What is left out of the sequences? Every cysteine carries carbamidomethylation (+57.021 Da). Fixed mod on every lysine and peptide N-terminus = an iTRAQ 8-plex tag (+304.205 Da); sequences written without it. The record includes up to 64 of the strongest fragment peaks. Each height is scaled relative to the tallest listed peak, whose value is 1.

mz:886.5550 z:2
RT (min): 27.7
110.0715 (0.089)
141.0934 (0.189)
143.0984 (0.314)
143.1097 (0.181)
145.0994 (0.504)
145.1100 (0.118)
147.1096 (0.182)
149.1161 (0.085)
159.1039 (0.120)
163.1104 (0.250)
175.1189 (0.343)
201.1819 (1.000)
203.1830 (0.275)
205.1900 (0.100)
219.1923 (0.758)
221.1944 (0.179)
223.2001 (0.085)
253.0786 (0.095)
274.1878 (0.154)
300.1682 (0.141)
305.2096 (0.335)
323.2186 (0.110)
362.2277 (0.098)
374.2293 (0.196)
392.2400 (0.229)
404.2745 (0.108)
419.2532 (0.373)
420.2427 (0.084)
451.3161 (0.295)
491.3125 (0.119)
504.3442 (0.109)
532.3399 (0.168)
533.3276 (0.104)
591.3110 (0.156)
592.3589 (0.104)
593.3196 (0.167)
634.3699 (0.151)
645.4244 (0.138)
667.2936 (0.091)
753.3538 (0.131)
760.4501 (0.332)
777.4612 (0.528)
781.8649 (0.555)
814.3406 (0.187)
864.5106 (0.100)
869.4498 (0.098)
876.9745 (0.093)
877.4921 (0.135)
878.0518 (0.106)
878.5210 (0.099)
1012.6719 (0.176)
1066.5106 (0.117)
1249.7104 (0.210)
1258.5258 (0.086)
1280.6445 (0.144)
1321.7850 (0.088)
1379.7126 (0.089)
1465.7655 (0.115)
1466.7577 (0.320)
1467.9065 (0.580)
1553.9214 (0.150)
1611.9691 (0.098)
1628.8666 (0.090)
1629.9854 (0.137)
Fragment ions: [(451.3161, "y1 +K"), (1012.6719, "y3 +KE"), (419.2532, "b1 +N"), (532.3399, "b2 +L"), (645.4244, "b3 +L"), (760.4501, "b4 +D"), (1321.7850, "b6 +KE"), (504.3442, "a2"), (878.0518, "p-NH3++")]
Likeliest peptide: NLLDKEK
Confidence: 90%
Competing matches: n/a
Modifications: only the fixed ones | Formula: C58[13C]21H138N19[15N]3O22 | Share of listed intensity explained: 14% | Protein match: ATP-binding cassette sub-family F member 3 (C7M84_011702, A0A423T0K4) | Protein's organism: Penaeus vannamei | Precursor neutral mass: 1771.095 Da

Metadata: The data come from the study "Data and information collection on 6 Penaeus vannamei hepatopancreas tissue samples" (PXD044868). Organism(s): Penaeus vannamei. Recorded for this sample: material: hepatopancreas; treatment: white spot syndrome virus infection; time: 12 h post infection. The peptides come from proteins digested with trypsin. Instrument of acquisition: Q Exactive HF.